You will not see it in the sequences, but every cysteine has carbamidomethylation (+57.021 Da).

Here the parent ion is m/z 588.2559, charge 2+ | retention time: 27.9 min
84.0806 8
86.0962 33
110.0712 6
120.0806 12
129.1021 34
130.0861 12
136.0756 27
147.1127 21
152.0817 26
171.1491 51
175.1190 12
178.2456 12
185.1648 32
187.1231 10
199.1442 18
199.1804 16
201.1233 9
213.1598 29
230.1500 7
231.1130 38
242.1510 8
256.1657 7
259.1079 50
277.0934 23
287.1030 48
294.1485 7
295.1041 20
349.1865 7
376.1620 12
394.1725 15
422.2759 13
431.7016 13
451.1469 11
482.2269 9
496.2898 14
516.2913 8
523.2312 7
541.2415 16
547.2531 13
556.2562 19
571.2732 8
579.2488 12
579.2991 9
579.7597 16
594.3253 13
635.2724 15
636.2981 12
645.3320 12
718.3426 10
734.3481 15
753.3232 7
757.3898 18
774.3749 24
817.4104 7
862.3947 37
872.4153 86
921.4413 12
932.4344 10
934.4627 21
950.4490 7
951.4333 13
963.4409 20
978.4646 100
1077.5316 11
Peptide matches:
  [Acetyl]-HDVFPDEM[Oxidation]K - 0.75
  another sequence or form - 0.25
Labelled peaks: 147.11 (y1+); 294.15 (y2+); 635.27 (y5+); 295.10 (b2+); 394.17 (b3+); 541.24 (b4+); 753.32 (b6+); 129.10 (y1-H2O+); 130.09 (y1-NH3+); 230.15 (y2-CH4SO+); 571.27 (y5-CH4SO+); 718.34 (y6-CH4SO+); 817.41 (y7-CH4SO+); 932.43 (y8-CH4SO+); 277.09 (b2-H2O+); 376.16 (b3-H2O+); 523.23 (b4-H2O+); 152.08 (a1+); 556.26 (p-CH4SO++); 579.25 (p-H2O++); 84.08 (imm. K-NH3); 110.07 (imm. H); 120.08 (imm. F)

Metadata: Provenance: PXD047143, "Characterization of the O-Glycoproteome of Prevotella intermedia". Sample organism: Prevotella intermedia ATCC 25611 = DSM 20706. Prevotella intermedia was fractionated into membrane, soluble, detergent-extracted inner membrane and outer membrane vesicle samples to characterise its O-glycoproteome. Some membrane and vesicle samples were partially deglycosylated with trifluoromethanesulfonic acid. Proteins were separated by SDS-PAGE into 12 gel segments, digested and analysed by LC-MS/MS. Sample conditions: strain: ATCC 25611. Peptides were produced with trypsin as the protease. Run on Orbitrap Fusion Lumos.